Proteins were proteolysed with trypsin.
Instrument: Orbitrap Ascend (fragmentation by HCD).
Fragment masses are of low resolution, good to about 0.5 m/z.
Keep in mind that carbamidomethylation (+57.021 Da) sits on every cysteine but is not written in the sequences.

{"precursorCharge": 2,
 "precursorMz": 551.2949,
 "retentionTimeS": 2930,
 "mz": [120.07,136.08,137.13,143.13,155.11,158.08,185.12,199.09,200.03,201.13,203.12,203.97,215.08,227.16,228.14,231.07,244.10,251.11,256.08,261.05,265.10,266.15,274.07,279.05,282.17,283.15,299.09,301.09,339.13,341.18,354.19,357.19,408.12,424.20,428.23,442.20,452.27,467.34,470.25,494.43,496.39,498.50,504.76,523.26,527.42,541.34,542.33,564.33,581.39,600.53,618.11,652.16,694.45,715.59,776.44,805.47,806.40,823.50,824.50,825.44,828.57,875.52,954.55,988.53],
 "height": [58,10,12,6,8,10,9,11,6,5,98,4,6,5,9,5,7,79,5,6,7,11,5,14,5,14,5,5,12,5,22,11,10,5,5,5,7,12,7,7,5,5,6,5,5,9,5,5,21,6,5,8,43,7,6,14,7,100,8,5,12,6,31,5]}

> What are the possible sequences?
FMELNLAQK[+8.0142]
Match probability: 0.99

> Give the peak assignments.
155.11 → y1+
283.15 → y2+
354.19 → y3+
467.34 → y4+
581.39 → y5+
694.45 → y6+
823.50 → y7+
954.55 → y8+
279.05 → b2+
408.12 → b3+
137.13 → y1-H2O+
265.10 → y2-H2O+
266.15 → y2-NH3+
564.33 → y5-NH3+
805.47 → y7-H2O+
261.05 → b2-H2O+
251.11 → a2+
824.50 → y7+ 13C

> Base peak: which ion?
The ion y7+ accounts for m/z 823.50: the last 7 residues (ELNLAQK), charge 1+.